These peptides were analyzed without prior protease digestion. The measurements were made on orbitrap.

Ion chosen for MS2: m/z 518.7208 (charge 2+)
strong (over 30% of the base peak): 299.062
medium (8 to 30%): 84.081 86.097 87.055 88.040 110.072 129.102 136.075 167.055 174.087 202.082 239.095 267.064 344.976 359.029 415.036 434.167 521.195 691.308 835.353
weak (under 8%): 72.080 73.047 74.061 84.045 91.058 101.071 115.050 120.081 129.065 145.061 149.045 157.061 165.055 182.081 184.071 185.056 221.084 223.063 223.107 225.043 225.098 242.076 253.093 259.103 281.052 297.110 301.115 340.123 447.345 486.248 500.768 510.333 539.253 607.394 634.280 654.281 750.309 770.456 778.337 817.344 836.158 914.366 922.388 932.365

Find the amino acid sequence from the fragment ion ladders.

The precursor sits at m/z 518.7208 with charge 2+, so the neutral mass is 1035.427 Da.

From a start of water plus a proton (19.018), the y ions read from the C-terminal end:
y1 182.081: +163.063 = Y
y2 297.110: +115.029 = D
y3 434.167: +137.057 = H
y4 521.195: +87.028 = S
y5 634.280: +113.085 = L/I
y6 691.308: +57.028 = G
y7 778.337: +87.029 = S
y8 835.353: +57.016 = G
y9 922.388: +87.035 = S
From the last y ion up to MH+: 114.05 = N

Take a proton (1.007) as the start and read the b series from the N-terminus:
b2 202.082: +201.075 = possibly N + S (order not shown)
b3 259.103: +57.021 = G

Match = NSGSGLSHDY, mass (calc.) = 1035.426 Da. These steps cannot tell L from I.

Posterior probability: 99%
Identified fragments: 174.087 [a2] | 434.167 [y3] | 136.075 [Imm-Y] | 835.353 [y8] | 202.082 [b2] | 521.195 [y4] | 110.072 [Imm-H] | 691.308 [y6] | 88.040 [Imm-D] | 87.055 [a1] | 86.097 [Imm-L/I] | 182.081 [y1] | 778.337 [y7] | 340.123 [int(SHD)] | 922.388 [y9] | 242.076 [b3-NH3] | 185.056 [b2-NH3] | 634.280 [y5] | 184.071 [b2-H2O] | 259.103 [b3] | 817.344 [y8-H2O] | 297.110 [y2]